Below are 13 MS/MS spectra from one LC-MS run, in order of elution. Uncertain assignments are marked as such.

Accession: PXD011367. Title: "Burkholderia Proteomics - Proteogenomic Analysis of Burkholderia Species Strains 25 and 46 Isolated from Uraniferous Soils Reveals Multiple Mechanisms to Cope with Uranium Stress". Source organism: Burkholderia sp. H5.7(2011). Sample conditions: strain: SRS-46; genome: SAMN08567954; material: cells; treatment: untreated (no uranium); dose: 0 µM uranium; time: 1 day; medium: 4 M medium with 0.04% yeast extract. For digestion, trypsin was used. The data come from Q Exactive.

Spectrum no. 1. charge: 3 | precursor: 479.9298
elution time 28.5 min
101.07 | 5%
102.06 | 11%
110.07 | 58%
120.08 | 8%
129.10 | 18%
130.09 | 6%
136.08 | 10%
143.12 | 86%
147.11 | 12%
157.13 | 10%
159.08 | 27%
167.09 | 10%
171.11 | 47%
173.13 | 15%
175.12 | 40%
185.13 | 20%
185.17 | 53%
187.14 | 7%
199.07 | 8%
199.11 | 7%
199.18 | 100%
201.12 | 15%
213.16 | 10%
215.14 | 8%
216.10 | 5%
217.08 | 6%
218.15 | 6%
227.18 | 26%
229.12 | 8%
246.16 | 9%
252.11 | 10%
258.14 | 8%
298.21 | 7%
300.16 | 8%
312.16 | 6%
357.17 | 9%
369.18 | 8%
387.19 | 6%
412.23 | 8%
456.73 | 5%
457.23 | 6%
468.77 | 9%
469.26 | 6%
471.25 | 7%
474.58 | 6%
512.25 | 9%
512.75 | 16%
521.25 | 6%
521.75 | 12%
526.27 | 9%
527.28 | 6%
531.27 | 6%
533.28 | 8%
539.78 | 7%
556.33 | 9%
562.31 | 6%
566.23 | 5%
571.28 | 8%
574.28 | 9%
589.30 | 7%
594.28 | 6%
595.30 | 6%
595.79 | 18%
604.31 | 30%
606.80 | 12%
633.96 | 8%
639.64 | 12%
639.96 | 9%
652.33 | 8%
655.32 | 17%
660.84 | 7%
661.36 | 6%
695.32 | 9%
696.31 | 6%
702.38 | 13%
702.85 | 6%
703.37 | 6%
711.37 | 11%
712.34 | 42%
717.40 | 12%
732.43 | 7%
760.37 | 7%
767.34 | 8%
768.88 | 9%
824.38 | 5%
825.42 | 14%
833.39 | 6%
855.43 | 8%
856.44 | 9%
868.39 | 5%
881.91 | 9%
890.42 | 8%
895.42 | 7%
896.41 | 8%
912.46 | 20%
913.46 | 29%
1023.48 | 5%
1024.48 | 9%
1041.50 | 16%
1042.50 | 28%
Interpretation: IIAVESLGENH(cam)AK (prob. 70%); or IIAVESLGE(cam)NHAK (prob. 5%)
Observed mass: 1436.768 Da
Interpreted peaks (first sequence):
mz,ion
102.06,imm(E)
110.07,imm(H)
129.10,y1-18
130.09,y1-17
147.11,y1
199.18,a2
201.12,y2-17
218.15,y2
227.18,b2
258.14,internal SLG
298.21,b3
300.16,internal AVE
387.19,internal AVES
412.23,y3
456.73,y8^2
457.23,y8^2+i
512.25,y9-18^2
521.25,y9^2
655.32,y5
695.32,y6-17
712.34,y6
825.42,y7
912.46,y8
1023.48,y9-18
1041.50,y9

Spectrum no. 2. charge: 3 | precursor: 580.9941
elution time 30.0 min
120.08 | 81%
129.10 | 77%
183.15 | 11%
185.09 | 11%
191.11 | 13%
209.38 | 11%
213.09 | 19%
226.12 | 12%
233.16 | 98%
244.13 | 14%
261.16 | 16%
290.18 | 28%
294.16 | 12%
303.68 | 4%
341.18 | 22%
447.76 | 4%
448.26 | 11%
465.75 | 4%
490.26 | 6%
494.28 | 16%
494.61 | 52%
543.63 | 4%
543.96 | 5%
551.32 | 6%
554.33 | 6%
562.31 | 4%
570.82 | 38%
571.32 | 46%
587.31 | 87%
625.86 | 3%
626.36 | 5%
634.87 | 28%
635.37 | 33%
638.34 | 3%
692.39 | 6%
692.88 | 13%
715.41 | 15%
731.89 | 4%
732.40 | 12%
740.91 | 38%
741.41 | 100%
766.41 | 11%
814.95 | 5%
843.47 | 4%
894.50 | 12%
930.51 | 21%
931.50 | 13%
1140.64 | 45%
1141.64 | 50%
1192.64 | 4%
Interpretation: not identified
Observed mass: 1739.960 Da

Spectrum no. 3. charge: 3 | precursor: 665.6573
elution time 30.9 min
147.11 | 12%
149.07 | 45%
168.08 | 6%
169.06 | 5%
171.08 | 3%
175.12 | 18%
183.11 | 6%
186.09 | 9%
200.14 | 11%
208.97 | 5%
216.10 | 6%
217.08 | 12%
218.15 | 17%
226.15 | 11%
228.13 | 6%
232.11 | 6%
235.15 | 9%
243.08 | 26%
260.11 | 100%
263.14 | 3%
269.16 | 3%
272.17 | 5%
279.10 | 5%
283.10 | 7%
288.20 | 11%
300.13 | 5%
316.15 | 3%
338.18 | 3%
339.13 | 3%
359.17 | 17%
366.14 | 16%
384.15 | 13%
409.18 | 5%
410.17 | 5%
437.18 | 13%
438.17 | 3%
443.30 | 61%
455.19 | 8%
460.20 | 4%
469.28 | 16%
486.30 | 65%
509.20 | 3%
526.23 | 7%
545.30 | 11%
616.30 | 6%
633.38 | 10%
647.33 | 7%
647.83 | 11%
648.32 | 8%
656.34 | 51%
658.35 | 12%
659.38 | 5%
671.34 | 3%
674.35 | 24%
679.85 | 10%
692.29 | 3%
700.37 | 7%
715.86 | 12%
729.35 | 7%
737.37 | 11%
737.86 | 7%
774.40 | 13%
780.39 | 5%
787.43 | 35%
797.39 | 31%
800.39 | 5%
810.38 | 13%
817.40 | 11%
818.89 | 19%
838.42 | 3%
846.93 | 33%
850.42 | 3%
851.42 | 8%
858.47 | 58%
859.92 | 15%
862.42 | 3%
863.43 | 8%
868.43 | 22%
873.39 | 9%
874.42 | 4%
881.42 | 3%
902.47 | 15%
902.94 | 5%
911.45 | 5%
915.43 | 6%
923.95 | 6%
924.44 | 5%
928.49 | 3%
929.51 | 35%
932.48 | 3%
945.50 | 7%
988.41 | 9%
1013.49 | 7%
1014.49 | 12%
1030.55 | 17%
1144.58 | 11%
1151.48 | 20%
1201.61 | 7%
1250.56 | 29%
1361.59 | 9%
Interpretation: MQVYDGENLK(carb)DTDPKAK (prob. 75%); or MQVYDGENLKDTDPK(carb)AK (prob. 15%)
Observed mass: 1993.950 Da
Interpreted peaks (first sequence):
mz,ion
147.11,y1
200.14,y2-18
218.15,y2
232.11,a2
243.08,b2-17
260.11,b2
359.17,b3
443.30,y4
659.38,y6
671.34,y12-17^2
679.85,y12^2
737.37,y13^2
774.40,y7
810.38,y14-17^2
818.89,y14^2
859.92,y15-17^2
868.43,y15^2
923.95,y16-17^2
928.49,y8-17
945.50,y8

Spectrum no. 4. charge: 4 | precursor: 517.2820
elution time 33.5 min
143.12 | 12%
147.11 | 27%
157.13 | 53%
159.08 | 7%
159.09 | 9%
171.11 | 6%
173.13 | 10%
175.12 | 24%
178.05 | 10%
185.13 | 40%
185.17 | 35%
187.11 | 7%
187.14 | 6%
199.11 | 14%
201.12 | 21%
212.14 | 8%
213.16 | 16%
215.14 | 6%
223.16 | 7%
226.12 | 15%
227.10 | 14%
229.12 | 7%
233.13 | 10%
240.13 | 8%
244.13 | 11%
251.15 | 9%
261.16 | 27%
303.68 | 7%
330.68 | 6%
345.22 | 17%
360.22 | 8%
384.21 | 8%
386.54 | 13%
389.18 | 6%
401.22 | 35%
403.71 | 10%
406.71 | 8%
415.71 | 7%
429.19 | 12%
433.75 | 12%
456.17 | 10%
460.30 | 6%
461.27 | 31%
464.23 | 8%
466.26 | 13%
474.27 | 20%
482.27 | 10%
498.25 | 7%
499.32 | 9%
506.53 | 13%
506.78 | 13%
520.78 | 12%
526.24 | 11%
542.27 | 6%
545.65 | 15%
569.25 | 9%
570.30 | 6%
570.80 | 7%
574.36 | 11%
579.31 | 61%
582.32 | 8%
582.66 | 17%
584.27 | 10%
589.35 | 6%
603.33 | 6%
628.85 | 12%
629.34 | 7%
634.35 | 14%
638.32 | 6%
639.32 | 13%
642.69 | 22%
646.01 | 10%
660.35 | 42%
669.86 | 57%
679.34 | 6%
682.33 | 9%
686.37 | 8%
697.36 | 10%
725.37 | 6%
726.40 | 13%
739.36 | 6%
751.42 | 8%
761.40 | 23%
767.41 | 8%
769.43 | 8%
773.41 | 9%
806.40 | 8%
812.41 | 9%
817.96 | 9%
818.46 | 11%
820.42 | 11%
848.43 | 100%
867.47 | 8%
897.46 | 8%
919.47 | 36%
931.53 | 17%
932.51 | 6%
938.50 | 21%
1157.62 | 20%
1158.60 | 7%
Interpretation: PYQHIK(carb)VPEGGDKITVNK (prob. 60%); or (carb)-PYQHIKVPEGGDKITVNK (prob. 15%)
Observed mass: 2065.099 Da
Interpreted peaks (first sequence):
mz,ion
147.11,y1
233.13,a2
244.13,y2-17
261.16,y2
360.22,y3
386.54,y11^3
389.18,b3
429.19,internal YQH
456.17,internal PEGGD
461.27,y4
466.26,y9^2
498.25,b13^3
526.24,b4
542.27,internal YQHI
570.30,y11-18^2
570.80,y11-17^2
574.36,y5
579.31,y11^2
584.27,internal PEGGDK
628.85,y12^2
639.32,b5
931.53,y9
1157.62,y11

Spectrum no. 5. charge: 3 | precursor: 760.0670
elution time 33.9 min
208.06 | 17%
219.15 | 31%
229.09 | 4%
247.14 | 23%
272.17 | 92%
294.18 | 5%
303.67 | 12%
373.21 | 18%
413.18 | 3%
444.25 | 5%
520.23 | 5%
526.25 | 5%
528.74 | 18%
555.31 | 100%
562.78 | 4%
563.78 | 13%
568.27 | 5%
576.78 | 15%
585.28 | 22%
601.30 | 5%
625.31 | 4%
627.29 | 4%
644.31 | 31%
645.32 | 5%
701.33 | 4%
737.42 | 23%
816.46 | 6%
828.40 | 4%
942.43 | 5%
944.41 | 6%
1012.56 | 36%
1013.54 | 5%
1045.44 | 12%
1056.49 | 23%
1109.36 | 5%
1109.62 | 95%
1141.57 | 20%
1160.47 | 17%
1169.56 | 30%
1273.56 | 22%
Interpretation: no peptide assigned
Observed mass: 2277.179 Da

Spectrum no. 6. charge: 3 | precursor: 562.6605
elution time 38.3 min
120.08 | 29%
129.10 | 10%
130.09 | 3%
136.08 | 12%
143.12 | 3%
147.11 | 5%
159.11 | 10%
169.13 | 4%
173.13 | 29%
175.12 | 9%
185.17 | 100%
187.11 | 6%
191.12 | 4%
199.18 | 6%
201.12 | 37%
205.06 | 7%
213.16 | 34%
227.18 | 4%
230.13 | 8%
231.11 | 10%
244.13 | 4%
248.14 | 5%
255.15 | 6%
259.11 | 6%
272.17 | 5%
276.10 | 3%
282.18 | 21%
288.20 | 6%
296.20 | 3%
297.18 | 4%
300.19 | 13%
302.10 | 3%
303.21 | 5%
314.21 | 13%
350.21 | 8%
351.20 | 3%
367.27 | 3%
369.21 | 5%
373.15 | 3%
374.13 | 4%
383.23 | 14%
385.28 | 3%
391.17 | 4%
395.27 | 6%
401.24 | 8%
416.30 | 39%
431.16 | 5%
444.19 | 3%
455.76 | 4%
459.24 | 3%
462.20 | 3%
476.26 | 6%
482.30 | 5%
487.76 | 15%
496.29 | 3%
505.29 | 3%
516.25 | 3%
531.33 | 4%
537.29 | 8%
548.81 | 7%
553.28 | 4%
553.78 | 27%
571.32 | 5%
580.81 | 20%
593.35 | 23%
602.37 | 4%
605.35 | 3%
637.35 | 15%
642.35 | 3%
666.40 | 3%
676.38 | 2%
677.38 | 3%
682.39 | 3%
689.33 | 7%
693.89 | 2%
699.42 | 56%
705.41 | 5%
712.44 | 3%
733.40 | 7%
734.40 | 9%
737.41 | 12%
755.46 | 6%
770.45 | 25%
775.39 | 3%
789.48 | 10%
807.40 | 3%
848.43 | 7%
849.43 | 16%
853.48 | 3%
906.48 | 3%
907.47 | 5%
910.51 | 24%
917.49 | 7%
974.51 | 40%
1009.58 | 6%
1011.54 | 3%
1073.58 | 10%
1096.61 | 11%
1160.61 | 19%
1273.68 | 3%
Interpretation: VSILFAVAEGPS(fo)AKIR (prob. 80%); or VSILFAVAEGPSAK(fo)IR (prob. 10%)
Observed mass: 1684.960 Da
Interpreted peaks (first sequence):
mz,ion
120.08,imm(F)
159.11,a2
175.12,y1
187.11,b2
282.18,b3-18
288.20,y2
296.20,internal SIL-18
300.19,b3
314.21,internal SIL
350.21,y6^2
395.27,b4-18
416.30,y3
602.37,y5
637.35,y12^2
682.39,y6-17
693.89,y13^2
699.42,y6
712.44,b7-18
1273.68,y12

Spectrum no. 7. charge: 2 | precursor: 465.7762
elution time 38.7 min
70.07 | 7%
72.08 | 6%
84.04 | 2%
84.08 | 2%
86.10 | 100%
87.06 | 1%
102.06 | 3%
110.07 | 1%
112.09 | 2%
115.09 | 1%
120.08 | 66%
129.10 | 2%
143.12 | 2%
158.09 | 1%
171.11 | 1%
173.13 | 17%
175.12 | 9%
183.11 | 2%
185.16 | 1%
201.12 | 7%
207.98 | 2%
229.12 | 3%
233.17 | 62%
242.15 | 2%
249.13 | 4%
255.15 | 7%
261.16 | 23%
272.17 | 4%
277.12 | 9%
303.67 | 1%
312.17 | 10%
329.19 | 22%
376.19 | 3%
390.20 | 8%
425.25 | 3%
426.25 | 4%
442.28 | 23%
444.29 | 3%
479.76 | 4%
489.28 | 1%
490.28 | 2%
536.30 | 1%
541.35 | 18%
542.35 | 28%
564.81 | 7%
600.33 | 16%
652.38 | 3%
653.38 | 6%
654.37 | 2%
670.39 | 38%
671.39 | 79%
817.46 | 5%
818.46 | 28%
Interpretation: unidentified
Observed mass: 929.538 Da

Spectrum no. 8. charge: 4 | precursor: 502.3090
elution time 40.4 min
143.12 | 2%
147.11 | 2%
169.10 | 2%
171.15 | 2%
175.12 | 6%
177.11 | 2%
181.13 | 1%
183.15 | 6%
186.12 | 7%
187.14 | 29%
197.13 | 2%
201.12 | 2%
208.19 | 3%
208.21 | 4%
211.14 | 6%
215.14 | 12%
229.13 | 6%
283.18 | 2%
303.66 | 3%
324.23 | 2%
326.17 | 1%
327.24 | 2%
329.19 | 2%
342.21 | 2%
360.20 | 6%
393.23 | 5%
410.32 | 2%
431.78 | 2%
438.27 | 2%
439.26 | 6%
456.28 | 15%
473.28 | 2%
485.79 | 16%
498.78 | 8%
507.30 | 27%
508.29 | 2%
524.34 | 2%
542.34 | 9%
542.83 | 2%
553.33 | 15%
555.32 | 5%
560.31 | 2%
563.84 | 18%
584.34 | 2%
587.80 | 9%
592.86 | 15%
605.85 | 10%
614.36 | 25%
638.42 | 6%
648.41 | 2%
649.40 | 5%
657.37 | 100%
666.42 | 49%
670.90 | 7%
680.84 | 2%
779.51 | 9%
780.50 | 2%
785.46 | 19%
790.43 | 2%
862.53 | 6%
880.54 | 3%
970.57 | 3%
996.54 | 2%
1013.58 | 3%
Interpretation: KVVEPLITLGK(carb)KPSLANR (prob. 85%)
Modified residues: carbamylation on K11; Monoisotopic mass: 2005.2048 Da; Share of listed intensity explained: 79%; Bond coverage: 13 of 17; Observed mass: 2005.207 Da
Interpreted peaks:
mz,ion
175.12,y1
187.14,internal IT-28
197.13,internal IT-18
201.12,internal SL
211.14,b2-17
215.14,internal IT
229.13,internal GK(carb)
324.23,internal PLI
326.17,internal VEP
327.24,b3
329.19,y6^2
342.21,internal LGK(carb)
360.20,y3
393.23,y7^2
431.78,b8-18^2
438.27,b4-18
439.26,b4-17
456.28,b4
473.28,y4
498.78,y9-17^2
507.30,y9^2
553.33,b5
555.32,y10-17^2
560.31,y5
563.84,y10^2
605.85,y11-17^2
614.36,y11^2
638.42,a6
648.41,b6-18
657.37,y6
666.42,b6
670.90,y12^2
779.51,b7
785.46,y7
862.53,b8-18
880.54,b8
1013.58,y9

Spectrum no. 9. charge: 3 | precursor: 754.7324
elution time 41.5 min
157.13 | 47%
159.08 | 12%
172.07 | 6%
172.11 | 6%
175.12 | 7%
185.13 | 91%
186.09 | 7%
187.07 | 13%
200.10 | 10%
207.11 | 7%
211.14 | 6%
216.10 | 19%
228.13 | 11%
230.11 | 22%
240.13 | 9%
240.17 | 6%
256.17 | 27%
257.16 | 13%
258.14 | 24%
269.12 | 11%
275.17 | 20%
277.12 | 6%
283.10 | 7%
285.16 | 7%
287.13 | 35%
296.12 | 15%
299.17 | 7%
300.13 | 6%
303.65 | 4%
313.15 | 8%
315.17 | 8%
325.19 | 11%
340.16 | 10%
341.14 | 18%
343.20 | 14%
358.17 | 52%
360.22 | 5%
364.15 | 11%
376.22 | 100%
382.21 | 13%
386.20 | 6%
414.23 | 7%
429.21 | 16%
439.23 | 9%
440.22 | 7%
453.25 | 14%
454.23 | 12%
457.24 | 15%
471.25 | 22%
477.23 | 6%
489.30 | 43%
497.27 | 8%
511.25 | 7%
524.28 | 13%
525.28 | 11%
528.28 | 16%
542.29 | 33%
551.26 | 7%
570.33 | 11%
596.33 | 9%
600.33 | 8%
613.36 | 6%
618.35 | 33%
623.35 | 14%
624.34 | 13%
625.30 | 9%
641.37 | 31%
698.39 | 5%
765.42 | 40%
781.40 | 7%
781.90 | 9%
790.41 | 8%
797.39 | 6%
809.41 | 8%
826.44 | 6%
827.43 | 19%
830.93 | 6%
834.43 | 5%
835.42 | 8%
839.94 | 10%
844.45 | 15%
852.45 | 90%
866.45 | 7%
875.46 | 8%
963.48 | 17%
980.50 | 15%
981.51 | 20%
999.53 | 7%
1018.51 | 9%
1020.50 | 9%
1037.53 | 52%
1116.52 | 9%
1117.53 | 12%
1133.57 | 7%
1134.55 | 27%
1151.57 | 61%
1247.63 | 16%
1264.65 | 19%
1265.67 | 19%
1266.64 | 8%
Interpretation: unidentified
Observed mass: 2261.175 Da

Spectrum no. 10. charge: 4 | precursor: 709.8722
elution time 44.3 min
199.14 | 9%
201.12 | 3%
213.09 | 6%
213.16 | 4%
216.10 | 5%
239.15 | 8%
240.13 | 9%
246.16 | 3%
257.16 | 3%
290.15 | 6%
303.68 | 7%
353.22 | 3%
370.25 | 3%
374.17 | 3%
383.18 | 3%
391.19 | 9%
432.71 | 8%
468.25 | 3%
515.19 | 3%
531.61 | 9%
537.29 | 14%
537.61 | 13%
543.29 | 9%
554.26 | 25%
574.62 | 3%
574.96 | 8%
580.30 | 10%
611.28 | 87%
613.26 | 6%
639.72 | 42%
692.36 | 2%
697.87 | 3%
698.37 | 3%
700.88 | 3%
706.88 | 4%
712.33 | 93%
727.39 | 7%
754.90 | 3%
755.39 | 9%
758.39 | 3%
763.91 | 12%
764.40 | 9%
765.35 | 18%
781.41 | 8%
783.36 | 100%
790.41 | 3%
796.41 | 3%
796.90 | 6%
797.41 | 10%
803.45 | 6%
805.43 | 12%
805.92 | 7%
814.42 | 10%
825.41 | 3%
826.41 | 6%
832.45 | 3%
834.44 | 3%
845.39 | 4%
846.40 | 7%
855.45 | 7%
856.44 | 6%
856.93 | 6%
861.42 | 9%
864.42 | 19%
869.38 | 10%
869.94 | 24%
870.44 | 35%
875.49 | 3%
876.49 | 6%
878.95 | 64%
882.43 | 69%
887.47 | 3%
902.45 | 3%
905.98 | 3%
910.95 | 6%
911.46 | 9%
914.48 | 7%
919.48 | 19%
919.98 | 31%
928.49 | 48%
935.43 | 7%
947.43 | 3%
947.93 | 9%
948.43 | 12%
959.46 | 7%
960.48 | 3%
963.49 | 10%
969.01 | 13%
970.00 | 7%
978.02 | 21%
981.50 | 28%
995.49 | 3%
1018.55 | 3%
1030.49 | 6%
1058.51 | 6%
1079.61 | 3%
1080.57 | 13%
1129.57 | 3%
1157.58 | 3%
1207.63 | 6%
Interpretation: no confident match
Observed mass: 2835.460 Da

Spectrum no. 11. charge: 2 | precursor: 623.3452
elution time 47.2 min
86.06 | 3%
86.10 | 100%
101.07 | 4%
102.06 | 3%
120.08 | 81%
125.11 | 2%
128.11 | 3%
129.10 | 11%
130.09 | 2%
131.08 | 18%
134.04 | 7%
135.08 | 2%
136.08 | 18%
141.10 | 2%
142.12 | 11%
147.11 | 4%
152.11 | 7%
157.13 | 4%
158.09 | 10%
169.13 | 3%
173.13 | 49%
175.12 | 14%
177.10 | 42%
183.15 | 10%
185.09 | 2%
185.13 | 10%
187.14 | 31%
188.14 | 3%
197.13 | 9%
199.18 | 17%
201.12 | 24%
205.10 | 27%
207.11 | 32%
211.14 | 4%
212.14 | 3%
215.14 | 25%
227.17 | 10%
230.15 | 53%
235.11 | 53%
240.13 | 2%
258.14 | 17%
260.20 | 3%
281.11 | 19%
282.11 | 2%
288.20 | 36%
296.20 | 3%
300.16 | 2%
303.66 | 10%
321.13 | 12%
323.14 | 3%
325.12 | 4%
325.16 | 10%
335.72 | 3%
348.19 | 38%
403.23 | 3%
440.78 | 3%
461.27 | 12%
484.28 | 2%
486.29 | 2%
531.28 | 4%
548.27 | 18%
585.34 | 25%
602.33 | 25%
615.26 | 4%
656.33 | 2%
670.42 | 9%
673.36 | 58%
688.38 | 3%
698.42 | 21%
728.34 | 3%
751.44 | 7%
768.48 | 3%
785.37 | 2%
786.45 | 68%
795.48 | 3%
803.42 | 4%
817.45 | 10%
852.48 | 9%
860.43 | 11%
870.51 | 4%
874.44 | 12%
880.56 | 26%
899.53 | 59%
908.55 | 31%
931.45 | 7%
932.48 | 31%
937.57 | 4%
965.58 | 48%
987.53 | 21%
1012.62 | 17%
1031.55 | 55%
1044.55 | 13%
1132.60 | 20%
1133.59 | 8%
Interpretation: LTVDRLPIGFD (prob. 99%)
Modified residues: none; Monoisotopic mass: 1244.6765 Da; Share of listed intensity explained: 37%; Bond coverage: 10 of 10; Observed mass: 1244.676 Da
Interpreted peaks:
mz,ion
86.10,imm(L/I)
120.08,imm(F)
134.04,y1
187.14,a2
197.13,b2-18
215.14,b2
281.11,y2
296.20,b3-18
484.28,internal VDRL
548.27,y5
585.34,b5
698.42,b6
795.48,b7
817.45,y7
880.56,a8
908.55,b8
932.48,y8
965.58,b9
1031.55,y9
1132.60,y10

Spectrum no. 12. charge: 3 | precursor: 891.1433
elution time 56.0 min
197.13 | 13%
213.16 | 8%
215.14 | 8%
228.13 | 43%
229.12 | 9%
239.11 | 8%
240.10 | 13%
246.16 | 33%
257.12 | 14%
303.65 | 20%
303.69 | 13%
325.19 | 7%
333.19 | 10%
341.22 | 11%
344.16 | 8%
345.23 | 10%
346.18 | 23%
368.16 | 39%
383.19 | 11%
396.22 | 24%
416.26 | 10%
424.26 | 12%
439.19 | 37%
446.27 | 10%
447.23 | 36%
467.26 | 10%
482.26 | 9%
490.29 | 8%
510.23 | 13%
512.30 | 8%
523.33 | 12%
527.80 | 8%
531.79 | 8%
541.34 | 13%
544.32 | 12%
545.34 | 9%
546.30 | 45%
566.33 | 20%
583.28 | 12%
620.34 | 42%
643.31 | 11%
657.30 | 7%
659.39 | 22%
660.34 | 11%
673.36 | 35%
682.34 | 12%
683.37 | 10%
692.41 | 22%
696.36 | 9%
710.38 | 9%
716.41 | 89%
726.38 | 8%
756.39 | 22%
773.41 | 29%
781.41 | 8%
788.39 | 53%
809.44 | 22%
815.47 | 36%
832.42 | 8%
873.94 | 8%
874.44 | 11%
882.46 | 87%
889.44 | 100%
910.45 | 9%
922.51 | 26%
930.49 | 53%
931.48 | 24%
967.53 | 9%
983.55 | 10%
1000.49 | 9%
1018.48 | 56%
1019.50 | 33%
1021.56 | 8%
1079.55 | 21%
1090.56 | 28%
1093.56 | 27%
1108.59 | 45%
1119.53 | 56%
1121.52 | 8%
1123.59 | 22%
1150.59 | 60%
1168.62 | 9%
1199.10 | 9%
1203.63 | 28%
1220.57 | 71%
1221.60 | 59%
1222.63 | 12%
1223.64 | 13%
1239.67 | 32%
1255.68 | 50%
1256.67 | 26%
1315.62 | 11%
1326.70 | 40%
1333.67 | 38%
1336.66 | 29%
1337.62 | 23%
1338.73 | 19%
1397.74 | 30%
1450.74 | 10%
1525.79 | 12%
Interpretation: not identified
Observed mass: 2670.408 Da

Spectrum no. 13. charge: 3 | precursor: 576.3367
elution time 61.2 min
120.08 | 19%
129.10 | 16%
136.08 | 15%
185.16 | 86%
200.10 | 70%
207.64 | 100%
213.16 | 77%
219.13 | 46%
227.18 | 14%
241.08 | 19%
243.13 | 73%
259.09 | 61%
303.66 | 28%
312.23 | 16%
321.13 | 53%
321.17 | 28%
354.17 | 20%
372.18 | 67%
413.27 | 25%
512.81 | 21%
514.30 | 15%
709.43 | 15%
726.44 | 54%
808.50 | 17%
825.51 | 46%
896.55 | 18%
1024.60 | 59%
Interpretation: VLVTK(carb)AAVAQIEELLS (prob. 85%)
Modified residues: carbamylation on K5; Monoisotopic mass: 1725.9877 Da; Share of listed intensity explained: 62%; Bond coverage: 8 of 15; Observed mass: 1725.988 Da
Interpreted peaks:
mz,ion
185.16,a2
200.10,internal AQ
213.16,b2
219.13,y2
243.13,internal IE
259.09,internal EE
312.23,b3
413.27,b4
512.81,b10^2
709.43,b7-17
726.44,b7
825.51,b8
896.55,b9
1024.60,b10